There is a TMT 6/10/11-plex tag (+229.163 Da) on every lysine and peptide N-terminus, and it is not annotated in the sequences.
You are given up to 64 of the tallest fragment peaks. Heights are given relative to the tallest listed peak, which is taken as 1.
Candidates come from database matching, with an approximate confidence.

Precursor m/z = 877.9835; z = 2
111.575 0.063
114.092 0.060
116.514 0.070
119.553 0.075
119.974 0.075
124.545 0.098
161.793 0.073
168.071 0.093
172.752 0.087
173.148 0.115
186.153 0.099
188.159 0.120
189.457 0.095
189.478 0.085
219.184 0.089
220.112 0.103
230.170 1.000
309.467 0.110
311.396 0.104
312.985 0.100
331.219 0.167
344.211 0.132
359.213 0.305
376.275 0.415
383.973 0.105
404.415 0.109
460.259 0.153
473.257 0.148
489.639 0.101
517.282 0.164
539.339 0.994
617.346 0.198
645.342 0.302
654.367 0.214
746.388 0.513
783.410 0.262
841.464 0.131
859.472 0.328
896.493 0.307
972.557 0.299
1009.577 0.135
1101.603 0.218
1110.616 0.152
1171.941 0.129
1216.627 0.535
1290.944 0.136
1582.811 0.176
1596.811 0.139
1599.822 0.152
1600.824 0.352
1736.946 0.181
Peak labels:
tag ion: 230.170
a1: 331.219
b1: 359.213
y1: 376.275
b2: 460.259
b3: 517.282
y2: 539.339
a4: 617.346
b4: 645.342
y3: 654.367
b5: 746.388
y4: 783.410
b6-H2O: 841.464
b6: 859.472
y5: 896.493
b7: 972.557
y6: 1009.577
b8: 1101.603
y7: 1110.616
b9: 1216.627
Peptide matches:
#1 ETGQTLLEDYK | 99%
Modifications: only the fixed ones; Monoisotopic mass: 1753.9504 Da; Explained intensity: 66%; Bonds covered: 10 of 10; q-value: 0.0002; Protein match: Spartin (SPART, A0A8C0S5V0)

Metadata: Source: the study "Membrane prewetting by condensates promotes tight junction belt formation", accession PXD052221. The sample was taken from Canis lupus familiaris. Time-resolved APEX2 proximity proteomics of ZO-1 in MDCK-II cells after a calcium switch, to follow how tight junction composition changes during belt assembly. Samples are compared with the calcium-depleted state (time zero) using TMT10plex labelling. Conditions of this sample: strain: MDCK-II. Enzyme: trypsin. Instrument for these spectra: Orbitrap Fusion Lumos.